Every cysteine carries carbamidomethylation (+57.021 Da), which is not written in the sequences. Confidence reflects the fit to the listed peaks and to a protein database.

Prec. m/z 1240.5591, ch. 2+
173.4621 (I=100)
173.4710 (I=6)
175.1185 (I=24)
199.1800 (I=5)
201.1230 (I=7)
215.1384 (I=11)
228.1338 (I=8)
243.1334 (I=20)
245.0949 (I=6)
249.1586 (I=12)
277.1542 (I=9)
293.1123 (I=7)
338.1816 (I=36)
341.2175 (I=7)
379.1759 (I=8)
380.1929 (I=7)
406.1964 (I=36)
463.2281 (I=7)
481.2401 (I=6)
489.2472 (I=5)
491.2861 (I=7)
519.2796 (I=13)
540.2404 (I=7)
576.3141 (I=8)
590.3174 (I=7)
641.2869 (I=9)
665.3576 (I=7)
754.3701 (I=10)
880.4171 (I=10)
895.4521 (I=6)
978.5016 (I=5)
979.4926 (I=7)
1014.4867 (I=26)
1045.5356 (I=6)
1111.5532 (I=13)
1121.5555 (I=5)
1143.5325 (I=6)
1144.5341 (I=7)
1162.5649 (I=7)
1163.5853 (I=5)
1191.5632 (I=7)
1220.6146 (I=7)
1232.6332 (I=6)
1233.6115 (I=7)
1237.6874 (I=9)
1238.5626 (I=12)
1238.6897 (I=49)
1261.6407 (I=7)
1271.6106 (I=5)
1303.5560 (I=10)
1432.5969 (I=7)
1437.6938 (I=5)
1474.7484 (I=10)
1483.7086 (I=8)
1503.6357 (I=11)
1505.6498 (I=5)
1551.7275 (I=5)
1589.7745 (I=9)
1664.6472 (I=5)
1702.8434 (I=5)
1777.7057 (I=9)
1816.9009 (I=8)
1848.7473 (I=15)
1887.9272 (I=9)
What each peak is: y1 175.1185, a2 215.1384, b2 243.1334, y2 338.1816, b3 406.1964, a4 491.2861, b4 519.2796, y4 540.2404, y5 641.2869, y6 754.3701, y8 1014.4867, y9 1143.5325, y9 isotope 1144.5341, y10 1303.5560, y11 1432.5969, y12 1503.6357, y14 1777.7057, y15 1848.7473
Best candidate: IEYIIANCAECEPYLTSDYR (confidence 99%)
Molecular formula: C108H162N26O37S2 | Intensity explained: 36%

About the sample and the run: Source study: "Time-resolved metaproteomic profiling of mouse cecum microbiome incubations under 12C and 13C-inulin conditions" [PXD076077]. The protein sample was treated with trypsin for digestion. Instrument = Orbitrap Fusion; fragmentation = HCD.